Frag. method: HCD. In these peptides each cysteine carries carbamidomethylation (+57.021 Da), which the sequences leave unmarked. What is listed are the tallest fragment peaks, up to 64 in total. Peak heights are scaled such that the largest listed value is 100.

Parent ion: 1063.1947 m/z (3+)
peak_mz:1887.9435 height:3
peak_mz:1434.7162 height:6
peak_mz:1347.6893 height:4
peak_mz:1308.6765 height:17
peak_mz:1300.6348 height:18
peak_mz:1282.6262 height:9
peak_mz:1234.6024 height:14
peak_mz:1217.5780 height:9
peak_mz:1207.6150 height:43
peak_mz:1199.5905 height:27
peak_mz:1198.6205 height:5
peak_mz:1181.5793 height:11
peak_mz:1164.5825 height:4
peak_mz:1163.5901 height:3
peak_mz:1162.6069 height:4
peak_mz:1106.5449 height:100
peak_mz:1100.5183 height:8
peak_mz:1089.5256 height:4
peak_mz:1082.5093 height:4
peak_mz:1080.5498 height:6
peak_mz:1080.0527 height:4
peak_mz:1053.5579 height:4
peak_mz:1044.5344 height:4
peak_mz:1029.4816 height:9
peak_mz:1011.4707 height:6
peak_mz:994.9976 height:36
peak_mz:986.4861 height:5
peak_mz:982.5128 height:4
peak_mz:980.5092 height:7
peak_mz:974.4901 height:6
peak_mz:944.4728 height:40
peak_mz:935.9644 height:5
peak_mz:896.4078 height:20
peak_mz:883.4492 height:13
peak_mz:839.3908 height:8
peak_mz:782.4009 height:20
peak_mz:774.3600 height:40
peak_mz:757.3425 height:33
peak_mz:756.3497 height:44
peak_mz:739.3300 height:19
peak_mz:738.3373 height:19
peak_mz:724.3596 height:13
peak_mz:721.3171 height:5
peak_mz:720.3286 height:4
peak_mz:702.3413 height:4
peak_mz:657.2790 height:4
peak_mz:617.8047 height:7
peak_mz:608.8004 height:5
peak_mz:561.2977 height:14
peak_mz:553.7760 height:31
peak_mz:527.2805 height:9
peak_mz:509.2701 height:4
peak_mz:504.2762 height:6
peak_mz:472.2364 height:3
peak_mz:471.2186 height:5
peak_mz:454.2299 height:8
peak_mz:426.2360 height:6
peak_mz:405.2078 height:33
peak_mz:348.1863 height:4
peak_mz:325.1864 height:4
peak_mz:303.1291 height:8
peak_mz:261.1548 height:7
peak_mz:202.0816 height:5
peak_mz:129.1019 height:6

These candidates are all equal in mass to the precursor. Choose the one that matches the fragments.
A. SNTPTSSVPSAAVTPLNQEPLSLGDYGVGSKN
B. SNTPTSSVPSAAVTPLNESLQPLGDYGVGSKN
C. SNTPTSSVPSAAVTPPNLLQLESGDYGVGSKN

B fits best.

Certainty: confident
Fragment ions:
y11 1106.5449
b8-H2O 756.3497
y24^2 1207.6150
b8 774.3600
y18^2 944.4728
y19^2 994.9976
y4 405.2078
y11^2 553.7760
b13 1199.5905
y9 896.4078
b14 1300.6348
y6 561.2977
y12 1234.6024
y7 724.3596
b13-H2O 1181.5793
b14-H2O 1282.6262
PSAAVT internal 527.2805
y12-NH3 1217.5780
b11 1029.4816
PLNE internal 454.2299
y8 839.3908
b3 303.1291
b12 1100.5183
y2 261.1548
y12^2 617.8047
b11-H2O 1011.4707
y21^2+i 1080.5498
TPLN internal 426.2360
y14 1434.7162
y5 504.2762
b2 202.0816
y12-H2O^2 608.8004
y18-NH3^2 935.9644
y19-NH3^2 986.4861
y3 348.1863
b7-H2O 657.2790
y20^2 1044.5344
b12-H2O 1082.5093
y13 1347.6893
y21^2 1080.0527
y11-NH3 1089.5256
PLN internal 325.1864
y18 1887.9435
PTSSV internal 472.2364